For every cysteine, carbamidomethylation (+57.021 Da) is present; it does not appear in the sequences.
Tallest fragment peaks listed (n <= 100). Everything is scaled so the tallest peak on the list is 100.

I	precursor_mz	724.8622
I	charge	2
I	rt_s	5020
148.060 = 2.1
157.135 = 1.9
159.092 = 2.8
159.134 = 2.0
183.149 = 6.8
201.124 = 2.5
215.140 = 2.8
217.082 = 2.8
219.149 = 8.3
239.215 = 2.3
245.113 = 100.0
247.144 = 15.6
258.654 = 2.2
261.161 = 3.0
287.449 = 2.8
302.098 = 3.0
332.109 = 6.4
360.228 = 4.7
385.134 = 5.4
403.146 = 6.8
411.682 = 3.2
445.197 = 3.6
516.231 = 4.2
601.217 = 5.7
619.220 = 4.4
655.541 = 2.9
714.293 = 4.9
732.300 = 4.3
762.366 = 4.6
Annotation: y1 +E = 148.060 | y2 +P = 245.113 | b2 +VF = 247.144 | b3 +I = 360.228 | b7 = 762.366 | a2 = 219.149 | internal IT = 215.140 | internal TD = 217.082 | internal FI = 261.161 | internal DDA = 302.098 | internal TDD = 332.109 | internal TDDA = 403.146
Match: VFITDDATDLIPE, 80%; another sequence or form, 20%

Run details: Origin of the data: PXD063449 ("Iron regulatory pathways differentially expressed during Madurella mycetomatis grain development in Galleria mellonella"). The biological source of the sample is Madurella mycetomatis. Madurella mycetomatis grain formation was studied in a Galleria mellonella larval infection model by transcriptomics. Enzyme used for proteolysis: trypsin. MS2 spectra: HCD, acquired on Q Exactive.